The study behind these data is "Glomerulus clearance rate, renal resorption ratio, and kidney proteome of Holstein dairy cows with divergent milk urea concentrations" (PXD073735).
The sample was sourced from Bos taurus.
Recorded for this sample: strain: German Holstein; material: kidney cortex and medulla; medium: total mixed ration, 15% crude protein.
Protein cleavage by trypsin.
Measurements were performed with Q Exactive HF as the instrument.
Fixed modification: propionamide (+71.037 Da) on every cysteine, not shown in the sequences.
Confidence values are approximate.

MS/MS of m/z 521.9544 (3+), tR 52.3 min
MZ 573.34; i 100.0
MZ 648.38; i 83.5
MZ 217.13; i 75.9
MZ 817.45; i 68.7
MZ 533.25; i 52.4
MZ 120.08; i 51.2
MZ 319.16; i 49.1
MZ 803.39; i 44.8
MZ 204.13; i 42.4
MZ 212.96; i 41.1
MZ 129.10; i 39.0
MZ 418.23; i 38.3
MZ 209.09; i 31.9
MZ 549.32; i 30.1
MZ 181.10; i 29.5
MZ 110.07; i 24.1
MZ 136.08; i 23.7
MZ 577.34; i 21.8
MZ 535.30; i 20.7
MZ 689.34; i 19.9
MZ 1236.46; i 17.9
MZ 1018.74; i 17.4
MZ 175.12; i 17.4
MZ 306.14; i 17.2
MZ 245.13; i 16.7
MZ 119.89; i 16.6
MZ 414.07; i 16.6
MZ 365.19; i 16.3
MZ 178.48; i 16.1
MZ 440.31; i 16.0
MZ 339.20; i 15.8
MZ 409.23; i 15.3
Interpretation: VGHAVLAINGVDVN[Deamidated]GK, probability 0.99
Modified residues: deamidation on N14
Elemental formula: C68H114N20O22
Calculated mass: 1562.8417 Da
Mass error: -0.2 ppm
Intensity explained: 40%
Bond coverage: 9 of 15
Source protein: Trafficking protein particle complex subunit 4 (TRAPPC4, Q2TBL9)
Location: 59-74
Precursor neutral mass: 1562.841 Da
Order not fixed by the main ion series: V1-A4, V5-L6, G10-V11, G15-K16
Fragment ions: 110.07 -> Imm-H; 129.10 -> a2+; 204.13 -> y2+; 319.16 -> y3+; 365.19 -> b4+; 418.23 -> y4+; 533.25 -> y5+; 577.34 -> b6+; 648.38 -> b7+; 689.34 -> y7+; 803.39 -> y8+